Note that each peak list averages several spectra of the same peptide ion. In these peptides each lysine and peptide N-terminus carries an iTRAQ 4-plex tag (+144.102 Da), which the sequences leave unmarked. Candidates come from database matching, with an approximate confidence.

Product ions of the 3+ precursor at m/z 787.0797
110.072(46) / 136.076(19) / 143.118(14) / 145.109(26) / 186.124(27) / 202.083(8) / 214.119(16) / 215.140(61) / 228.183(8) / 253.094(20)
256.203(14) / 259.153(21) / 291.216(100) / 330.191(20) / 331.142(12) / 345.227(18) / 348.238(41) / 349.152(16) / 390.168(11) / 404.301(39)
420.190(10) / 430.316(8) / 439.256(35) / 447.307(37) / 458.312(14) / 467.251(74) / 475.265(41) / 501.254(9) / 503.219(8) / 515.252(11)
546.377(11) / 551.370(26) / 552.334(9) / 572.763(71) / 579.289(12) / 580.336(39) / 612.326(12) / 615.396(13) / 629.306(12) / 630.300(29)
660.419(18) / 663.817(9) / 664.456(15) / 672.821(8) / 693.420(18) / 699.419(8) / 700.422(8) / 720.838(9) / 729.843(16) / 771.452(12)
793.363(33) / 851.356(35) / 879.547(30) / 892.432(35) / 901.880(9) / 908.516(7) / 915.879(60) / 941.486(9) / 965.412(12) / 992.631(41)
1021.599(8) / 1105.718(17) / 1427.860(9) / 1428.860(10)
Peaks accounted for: 291.216 (y_1 +K); 348.238 (y_2 +G); 447.307 (y_3 +V); 546.377 (y_4 +V); 660.419 (y_5 +N); 259.153 (b_1 +N); 501.254 (b_3 +QN); 630.300 (b_4 +E); 793.363 (b_5 +Y); 892.432 (b_6 +V); 515.252 (b_7++ +H); 572.763 (b_8++ +D); 629.306 (b_9++ +I); 672.821 (b_10++ +S); 729.843 (b_11++ +N); 771.452 (y_6-NH3); 663.817 (b_10-H2O++); 720.838 (b_11-H2O++); 110.072 (imm(H)); 136.076 (imm(Y)); 145.109 (whole tag)
Proposed peptide: NQNEYVHDISNIQNVVGK
Assignment confidence: firm, 99%
PTMs: only the fixed ones
Formula: C96[13C]6H163N29[15N]2O33
Theoretical neutral mass: 2358.2172 Da
Explained intensity: 39%
Residues the ladder does not order: Q2-N3, I12-Q13

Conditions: This one is from Plasmodium falciparum. Peptides were fragmented with HCD.